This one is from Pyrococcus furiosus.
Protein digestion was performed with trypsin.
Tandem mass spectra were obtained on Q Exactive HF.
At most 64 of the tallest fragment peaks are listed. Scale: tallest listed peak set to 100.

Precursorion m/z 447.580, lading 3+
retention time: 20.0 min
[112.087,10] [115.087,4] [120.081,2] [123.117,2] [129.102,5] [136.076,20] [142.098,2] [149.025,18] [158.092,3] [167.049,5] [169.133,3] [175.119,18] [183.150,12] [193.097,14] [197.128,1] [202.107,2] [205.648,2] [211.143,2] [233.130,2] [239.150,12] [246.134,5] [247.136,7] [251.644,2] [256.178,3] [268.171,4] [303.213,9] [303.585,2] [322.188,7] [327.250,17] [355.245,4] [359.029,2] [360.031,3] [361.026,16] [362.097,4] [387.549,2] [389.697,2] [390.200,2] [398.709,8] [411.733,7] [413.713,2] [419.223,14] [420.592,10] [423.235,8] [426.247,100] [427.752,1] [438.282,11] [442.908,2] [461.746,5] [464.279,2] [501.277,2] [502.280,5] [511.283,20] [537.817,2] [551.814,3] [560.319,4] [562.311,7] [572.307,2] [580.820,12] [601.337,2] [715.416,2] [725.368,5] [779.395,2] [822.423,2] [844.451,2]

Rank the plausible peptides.
VRVM[+15.9949]PYRTFR
Match confidence: 99%

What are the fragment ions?
112.087 [R-NH3 immonium], 120.081 [F immonium], 136.076 [Y immonium], 158.092 [y1-NH3], 175.119 [y1], 239.150 [b2-NH3], 251.644 [b4++], 256.178 [b2], 322.188 [y2], 327.250 [a3], 355.245 [b3], 423.235 [y3], 426.247 [prec-CH4SO+++], 438.282 [b4-CH4SO], 502.280 [b4], 562.311 [y4-NH3], 725.368 [y5-NH3], 822.423 [y6-NH3]

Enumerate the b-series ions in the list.
b2, b3 and b4.

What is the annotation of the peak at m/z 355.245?
What appears at m/z 355.245 is b3, namely the first 3 residues (VRV), charge 1+.

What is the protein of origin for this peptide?
DNA-directed RNA polymerase subunit Rpo1N (rpoA1, A0A5C0XPL7), residues 440 to 449 (shared; other genes: 1).